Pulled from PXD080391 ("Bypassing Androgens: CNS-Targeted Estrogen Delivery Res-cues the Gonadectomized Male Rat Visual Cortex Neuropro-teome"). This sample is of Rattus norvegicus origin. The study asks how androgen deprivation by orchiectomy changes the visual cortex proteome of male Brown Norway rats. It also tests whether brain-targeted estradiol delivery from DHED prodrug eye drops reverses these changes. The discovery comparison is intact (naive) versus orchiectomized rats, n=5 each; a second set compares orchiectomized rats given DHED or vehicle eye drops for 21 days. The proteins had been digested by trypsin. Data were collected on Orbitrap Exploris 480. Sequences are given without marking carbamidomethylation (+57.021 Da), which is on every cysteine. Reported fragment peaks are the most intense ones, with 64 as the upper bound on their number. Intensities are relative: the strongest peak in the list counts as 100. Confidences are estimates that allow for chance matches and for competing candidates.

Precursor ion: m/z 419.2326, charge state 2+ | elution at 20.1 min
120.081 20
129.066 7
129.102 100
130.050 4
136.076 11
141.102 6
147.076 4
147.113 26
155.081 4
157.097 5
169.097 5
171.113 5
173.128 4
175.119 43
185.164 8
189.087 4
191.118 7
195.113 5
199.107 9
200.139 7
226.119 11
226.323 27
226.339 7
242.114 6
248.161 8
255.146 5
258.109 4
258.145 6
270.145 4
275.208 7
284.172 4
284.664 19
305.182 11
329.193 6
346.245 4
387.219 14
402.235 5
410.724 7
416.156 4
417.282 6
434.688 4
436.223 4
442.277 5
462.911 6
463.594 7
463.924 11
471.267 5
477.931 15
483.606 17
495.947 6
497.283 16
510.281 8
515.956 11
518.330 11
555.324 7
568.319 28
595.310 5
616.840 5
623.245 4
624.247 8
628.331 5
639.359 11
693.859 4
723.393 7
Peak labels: 175.119 = y1+ | 568.319 = y5+ | 284.664 = y5++ | 639.359 = y6+ | 199.107 = b2+ | 171.113 = a2+ | 471.267 = y4+ | 255.146 = y2-NH3+ | 270.145 = b3+
Ranking:
1. TPAPQAPR, confident
Molecular formula: C36H60N12O11 | Error: +0.2 ppm | Explained intensity: 20% | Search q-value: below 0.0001 | Protein match: Coiled-coil domain containing 97 (Ccdc97, D4A4L2) | Precursor neutral mass: 836.451 Da